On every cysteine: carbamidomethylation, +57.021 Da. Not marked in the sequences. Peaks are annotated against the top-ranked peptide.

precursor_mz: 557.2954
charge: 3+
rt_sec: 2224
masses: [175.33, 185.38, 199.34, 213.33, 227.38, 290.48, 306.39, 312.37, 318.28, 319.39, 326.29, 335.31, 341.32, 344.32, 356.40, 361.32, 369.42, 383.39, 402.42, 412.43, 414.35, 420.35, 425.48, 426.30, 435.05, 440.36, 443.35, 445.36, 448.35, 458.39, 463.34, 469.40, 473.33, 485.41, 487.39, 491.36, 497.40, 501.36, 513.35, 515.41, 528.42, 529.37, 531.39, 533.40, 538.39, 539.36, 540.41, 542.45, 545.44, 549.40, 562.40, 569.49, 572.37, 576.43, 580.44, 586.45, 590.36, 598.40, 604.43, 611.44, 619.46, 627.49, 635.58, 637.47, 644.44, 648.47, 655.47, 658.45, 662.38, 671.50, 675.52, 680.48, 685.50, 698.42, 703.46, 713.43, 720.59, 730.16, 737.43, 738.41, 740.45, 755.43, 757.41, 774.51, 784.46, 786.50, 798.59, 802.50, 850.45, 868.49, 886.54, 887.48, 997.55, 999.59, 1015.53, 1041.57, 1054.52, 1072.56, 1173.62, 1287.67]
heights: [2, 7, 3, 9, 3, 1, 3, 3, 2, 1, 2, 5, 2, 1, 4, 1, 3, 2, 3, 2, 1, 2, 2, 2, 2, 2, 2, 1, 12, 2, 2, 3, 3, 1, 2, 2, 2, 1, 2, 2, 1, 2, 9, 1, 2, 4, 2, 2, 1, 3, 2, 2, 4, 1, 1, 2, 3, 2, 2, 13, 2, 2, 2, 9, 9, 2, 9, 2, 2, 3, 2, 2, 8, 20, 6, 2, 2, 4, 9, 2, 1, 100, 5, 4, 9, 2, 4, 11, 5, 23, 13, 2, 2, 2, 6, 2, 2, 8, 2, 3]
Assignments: 335.31 y2 +CR | 448.35 y3 +L | 611.44 y4 +Y | 306.39 y4²⁺ | 698.42 y5 +S | 755.43 y6 +G | 868.49 y7 +I | 1015.53 y8 +F | 1072.56 y9 +G | 1287.67 y12 +GGT | 644.44 y12²⁺ | 213.33 b2 +VL | 312.37 b3 +V | 383.39 b4 +A | 655.47 b8 | 802.50 b9 +F | 318.28 y2-NH3 | 737.43 y6-H2O | 850.45 y7-H2O | 637.47 b8-H2O | 784.46 b9-H2O | 469.40 a6
Peptide: VLVAGGTGFIGSYLCR, probability 99%
Modified residues: only the fixed ones; Calculated monoisotopic mass: 1668.8658 Da; Error: -0.8 ppm; Bond coverage: 11 of 15; Neutral mass: 1668.864 Da; Order not fixed by the main ion series: V1-L2, G5-T7, C15-R16

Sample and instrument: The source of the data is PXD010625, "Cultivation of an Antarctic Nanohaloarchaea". Peptides were generated by digestion with trypsin. The data come from Orbitrap Fusion Lumos. The fragment scans are low resolution (about ±0.5 m/z).